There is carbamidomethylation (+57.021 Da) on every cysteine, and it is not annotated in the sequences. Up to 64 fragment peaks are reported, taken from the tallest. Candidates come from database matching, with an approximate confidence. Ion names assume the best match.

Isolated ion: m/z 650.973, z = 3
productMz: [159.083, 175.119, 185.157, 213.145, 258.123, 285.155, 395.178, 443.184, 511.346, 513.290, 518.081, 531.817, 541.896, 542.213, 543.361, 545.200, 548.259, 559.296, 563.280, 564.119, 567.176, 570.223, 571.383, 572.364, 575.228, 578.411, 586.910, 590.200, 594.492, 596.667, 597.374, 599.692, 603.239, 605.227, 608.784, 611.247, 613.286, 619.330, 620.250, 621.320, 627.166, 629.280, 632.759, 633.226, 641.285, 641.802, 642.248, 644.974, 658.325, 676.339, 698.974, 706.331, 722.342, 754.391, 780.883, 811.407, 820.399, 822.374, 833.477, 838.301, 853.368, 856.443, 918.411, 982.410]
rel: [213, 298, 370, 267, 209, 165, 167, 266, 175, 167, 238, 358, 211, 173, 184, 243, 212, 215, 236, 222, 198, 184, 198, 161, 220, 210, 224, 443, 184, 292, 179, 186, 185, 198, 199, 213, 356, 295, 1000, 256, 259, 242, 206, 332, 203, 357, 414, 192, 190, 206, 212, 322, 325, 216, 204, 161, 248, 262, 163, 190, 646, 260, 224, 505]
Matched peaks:
y1: 175.119
y6: 706.331
y7: 853.368
y8: 982.410
b6: 443.184
y8-CH4SO: 918.411
precursor-H2O^3: 644.974
Matches: {"AAN(deam)AGGVAVSGLEM(ox)SQNAMR": "moderate, 80%"}
Measured neutral mass: 1949.897 Da

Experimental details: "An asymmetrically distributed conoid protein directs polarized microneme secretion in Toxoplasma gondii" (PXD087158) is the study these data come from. The material is from Toxoplasma gondii ME49. Proximity-labelling proteomics in Toxoplasma gondii to map protein neighbourhoods of the inner conoid. CF5-TurboID samples were compared with cytosolic TurboID controls, and N- and C-terminal ICAT TurboID fusions were compared with matching controls, with two to three biological replicates each. Conditions of this sample: extract: streptavidin enrichment of biotinylated proteins, in-gel tryptic digest. Proteins were cut into peptides with trypsin.